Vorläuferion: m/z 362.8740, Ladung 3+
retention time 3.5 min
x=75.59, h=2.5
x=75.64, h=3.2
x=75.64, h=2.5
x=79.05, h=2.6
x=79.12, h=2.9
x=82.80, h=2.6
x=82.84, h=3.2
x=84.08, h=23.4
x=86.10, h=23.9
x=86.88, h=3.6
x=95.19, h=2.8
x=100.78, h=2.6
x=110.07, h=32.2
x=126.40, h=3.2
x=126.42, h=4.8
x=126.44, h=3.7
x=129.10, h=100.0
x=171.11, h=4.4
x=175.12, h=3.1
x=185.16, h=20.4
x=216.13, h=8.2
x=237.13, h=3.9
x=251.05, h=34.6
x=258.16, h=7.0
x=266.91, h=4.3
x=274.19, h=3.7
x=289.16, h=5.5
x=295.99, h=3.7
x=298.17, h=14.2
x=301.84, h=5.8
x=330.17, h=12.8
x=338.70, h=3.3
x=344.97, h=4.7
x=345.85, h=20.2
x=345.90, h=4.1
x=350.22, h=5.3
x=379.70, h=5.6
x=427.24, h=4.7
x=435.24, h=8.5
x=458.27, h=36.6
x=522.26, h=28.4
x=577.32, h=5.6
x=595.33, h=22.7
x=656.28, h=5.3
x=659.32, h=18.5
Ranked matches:
1. SKIVHSIM(ox)R (0.99)
Mods: oxidation on M8; Chemical formula: C46H83N15O13S; Error: -1.3 ppm; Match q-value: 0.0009; Protein match: Eukaryotic translation initiation factor 2 subunit alpha (SMACR_00938, A0A8S8ZPQ3); Residues: 105-113; Species: Sordaria macrospora; Precursor neutral mass: 1085.600 Da; Residues whose order the peaks leave open: S1-K2, I7-M8
Annotated peaks:
ion	m/z
y1 +R	175.12
y3 +IM(ox)	435.24
y4 +S	522.26
y5 +H	659.32
y5++	330.17
y6++ +V	379.70
b2 +SK	216.13
y2-CH4SO	258.16
y4-CH4SO	458.27
y5-CH4SO	595.33
y5-CH4SO++	298.17
y7-H2O++	427.24
int. IVH	350.22
K-NH3 immonium	84.08
L/I immonium	86.10
H immonium	110.07

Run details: Origin (species): Sordaria macrospora. Experimental condition: strain: R19027 (wild type); genotype: wild type; genome: PRJNA391581; material: mycelium; time: 7 days; medium: BMM liquid medium; method: trypsin digestion, pH 8. Digestion enzyme: trypsin.